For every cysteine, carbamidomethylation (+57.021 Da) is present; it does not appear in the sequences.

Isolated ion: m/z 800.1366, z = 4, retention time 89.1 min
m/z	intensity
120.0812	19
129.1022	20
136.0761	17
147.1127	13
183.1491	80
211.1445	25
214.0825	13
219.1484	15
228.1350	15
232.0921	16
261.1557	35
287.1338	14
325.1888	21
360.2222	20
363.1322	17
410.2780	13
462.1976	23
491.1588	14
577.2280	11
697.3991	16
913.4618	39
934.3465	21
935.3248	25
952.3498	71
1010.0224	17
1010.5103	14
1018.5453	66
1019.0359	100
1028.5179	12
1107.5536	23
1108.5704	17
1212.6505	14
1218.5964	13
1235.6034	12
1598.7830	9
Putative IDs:
  SSGMVDCTNPLPIGGLSYIQGHTDSHLVNK, probable, 90%
Modifications: only the fixed ones
Calculated monoisotopic mass: 3196.5281 Da
Intensity explained: 66%
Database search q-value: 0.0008
Peak labels: y1-18 at 129.1022, Y immonium at 136.0761, y1 at 147.1127, internal-PL-28 at 183.1491, internal-PL at 211.1445, b3-18 at 214.0825, internal-IGG at 228.1350, b3 at 232.0921, y2 at 261.1557, internal-NPL at 325.1888, y3 at 360.2222, b4 at 363.1322, b5 at 462.1976, b6 at 577.2280, y6 at 697.3991, y8 at 913.4618, b9-18 at 934.3465, b9-17 at 935.3248, b9 at 952.3498, y19-17^2 at 1010.0224, y10 at 1107.5536, y11-17 at 1218.5964, y11 at 1235.6034, y14 at 1598.7830

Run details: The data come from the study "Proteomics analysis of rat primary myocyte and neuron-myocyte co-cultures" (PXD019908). The biological material was derived from Rattus norvegicus. Digestion protease: trypsin. Which instrument? Q Exactive.